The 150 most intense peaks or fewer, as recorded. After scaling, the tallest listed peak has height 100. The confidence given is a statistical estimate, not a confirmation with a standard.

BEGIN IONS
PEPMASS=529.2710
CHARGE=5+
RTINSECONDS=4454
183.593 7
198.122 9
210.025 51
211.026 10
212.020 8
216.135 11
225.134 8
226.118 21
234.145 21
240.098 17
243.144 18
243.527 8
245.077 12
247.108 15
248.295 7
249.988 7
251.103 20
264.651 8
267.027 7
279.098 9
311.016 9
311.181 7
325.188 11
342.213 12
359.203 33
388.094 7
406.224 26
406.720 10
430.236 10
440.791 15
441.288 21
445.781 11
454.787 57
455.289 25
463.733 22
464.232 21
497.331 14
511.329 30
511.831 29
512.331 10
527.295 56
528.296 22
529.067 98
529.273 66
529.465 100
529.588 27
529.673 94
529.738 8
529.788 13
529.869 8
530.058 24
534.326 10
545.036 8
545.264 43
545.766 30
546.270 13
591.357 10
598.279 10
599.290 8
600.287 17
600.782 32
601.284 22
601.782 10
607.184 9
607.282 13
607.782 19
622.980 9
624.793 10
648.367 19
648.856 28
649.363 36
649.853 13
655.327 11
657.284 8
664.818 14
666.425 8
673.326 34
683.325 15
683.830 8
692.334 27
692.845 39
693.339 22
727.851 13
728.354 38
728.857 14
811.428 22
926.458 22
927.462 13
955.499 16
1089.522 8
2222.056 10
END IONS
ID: NKVVRPTLLC[Carbamidomethyl]DEQYDYNKTASK
Chance of being right: 99%
PTMs: carbamidomethylation on C10; Theoretical neutral mass: 2641.3170 Da; Precursor error: +0.6 ppm; Intensity explained: 39%; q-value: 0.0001; Precursor neutral mass: 2641.319 Da
Matched peaks:
- 234.145: y2
- 534.326: y5
- 648.367: y6
- 811.428: y7
- 926.458: y8
- 463.733: y8++
- 1089.522: y9
- 545.264: y9++
- 243.144: b2
- 342.213: b3
- 454.787: b8++
- 511.329: b9++
- 648.856: b11++
- 216.135: y2-H2O
- 600.287: y10-H2O++
- 600.782: y10-NH3++
- 225.134: b2-H2O
- 226.118: b2-NH3
- 325.188: b3-NH3
- 445.781: b8-H2O++
- 529.273: parent^5
- 245.077: internal DE
- 251.103: internal YD-CO
- 279.098: internal YD
- 455.289: b8++ isotope
- 464.232: y8++ isotope
- 511.831: b9++ isotope
- 512.331: b9++ 2nd isotope
- 545.766: y9++ isotope
- 546.270: y9++ 2nd isotope
- 601.284: y10-NH3++ isotope
- 601.782: y10-NH3++ 2nd isotope
- 649.363: b11++ isotope
- 927.462: y8 isotope

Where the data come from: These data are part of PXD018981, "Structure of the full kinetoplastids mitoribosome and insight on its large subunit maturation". Species in the dataset: Leishmania tarentolae and Trypanosoma cruzi cruzi. enzyme=trypsin. Which instrument? Q Exactive.